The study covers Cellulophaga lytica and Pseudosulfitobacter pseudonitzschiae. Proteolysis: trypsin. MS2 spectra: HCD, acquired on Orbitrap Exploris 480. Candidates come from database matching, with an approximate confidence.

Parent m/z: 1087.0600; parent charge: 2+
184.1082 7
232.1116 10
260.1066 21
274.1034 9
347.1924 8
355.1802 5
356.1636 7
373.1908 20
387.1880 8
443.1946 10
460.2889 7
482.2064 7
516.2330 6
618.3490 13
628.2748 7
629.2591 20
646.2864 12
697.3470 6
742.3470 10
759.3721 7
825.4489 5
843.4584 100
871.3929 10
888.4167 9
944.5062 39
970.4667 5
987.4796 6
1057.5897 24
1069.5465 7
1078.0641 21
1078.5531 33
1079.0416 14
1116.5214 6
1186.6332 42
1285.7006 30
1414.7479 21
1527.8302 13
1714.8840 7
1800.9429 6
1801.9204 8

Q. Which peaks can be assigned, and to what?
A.
347.19,y3
618.35,y6
843.46,y8
944.51,y9
1057.59,y10
1186.63,y11
1285.70,y12
1414.75,y13
1527.83,y14
260.11,b2
373.19,b3
646.29,b6
759.37,b7
888.42,b8
987.48,b9
1116.52,b10
825.45,y8-H2O
355.18,b3-H2O
356.16,b3-NH3
443.19,b4-NH3
628.27,b6-H2O
629.26,b6-NH3
742.35,b7-NH3
871.39,b8-NH3
232.11,a2
1078.55,precursor-NH3^2
274.10,SGE internal
387.19,LSGE internal

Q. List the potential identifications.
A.
1. QMLSGELEVELTPQGTLAEK (confidence 99%)

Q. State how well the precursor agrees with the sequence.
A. By calculation the m/z is 1087.0565, which means an error of +3.2 ppm.

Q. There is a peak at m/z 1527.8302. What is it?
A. m/z 1527.8302 is identified as y14, representing the last 14 residues (LEVELTPQGTLAEK), charge 1+.

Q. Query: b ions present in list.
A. b2, b3, b6, b7, b8, b9 and b10.

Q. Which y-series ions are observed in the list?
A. y3, y6, y8, y9, y10, y11, y12, y13 and y14.